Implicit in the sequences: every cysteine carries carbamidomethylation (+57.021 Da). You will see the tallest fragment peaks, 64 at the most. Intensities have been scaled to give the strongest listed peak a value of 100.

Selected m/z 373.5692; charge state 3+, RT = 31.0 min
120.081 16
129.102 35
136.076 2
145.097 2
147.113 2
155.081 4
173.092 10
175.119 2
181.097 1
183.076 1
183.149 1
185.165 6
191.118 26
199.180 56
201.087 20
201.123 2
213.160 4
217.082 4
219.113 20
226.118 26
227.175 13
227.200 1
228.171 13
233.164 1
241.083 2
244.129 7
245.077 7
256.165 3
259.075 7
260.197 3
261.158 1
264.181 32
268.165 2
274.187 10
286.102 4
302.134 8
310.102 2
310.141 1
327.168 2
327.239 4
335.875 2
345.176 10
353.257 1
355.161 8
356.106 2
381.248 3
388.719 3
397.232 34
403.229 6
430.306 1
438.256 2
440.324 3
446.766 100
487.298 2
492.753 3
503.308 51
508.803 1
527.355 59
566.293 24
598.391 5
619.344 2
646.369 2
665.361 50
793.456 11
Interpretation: LIVKVYEVR
ID confidence: 99%
Competing matches: none close
Monoisotopic mass: 1117.6859 Da
Error: -0.1 ppm
Observed mass: 1117.686 Da
Peak annotations:
| m/z | ion |
|---|---|
| 136.076 | imm(Y) |
| 175.119 | y(1) |
| 185.165 | IV-CO internal |
| 199.180 | a(2) |
| 213.160 | IV internal |
| 227.175 | b(2) |
| 228.171 | VK internal |
| 274.187 | y(2) |
| 327.239 | VKV internal |
| 335.875 | y(8)+++ |
| 388.719 | y(6)-NH3++ |
| 397.232 | y(6)++ |
| 403.229 | y(3) |
| 438.256 | y(7)-NH3++ |
| 440.324 | IVKV internal |
| 446.766 | y(7)++ |
| 503.308 | y(8)++ |
| 566.293 | y(4) |
| 665.361 | y(5) |
| 793.456 | y(6) |

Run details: Fragment ions were generated by HCD. Material: synthetic peptides.